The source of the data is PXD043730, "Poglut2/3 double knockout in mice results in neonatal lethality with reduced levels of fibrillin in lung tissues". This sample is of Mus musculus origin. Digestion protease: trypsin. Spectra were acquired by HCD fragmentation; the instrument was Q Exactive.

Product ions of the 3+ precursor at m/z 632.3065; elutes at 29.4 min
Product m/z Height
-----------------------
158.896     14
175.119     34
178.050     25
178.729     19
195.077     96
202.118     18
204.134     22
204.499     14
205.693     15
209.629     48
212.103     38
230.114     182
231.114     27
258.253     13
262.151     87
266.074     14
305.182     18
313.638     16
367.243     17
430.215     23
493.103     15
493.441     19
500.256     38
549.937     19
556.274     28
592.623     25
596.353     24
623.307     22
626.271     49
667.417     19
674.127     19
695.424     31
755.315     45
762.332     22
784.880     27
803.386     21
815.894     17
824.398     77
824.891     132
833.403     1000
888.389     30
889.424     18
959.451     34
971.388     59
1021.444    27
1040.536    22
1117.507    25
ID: TQPLRQTVSEEGC[Trioxidation]RSR (probable)
PTMs: trioxidation on C13
Formula: C73H127N27O30S
Calculated monoisotopic mass: 1893.8963 Da
Share of listed intensity explained: 73%
Species: Mus musculus
Order taken from the database: T1-Q2, L4-R5, Q6-V8, S9-E10, G12-C13
Peak assignments: 175.119 -> y1, 202.118 -> a2, 209.629 -> y3^2, 212.103 -> b2-H2O, 230.114 -> b2, 231.114 -> b2+i, 262.151 -> y2, 313.638 -> y5^2, 367.243 -> internal PLR, 596.353 -> b5, 626.271 -> y5, 695.424 -> internal PLRQTV, 755.315 -> y6, 784.880 -> y13^2, 824.398 -> y14-H2O^2, 824.891 -> y14-NH3^2, 833.403 -> y14^2, 971.388 -> y8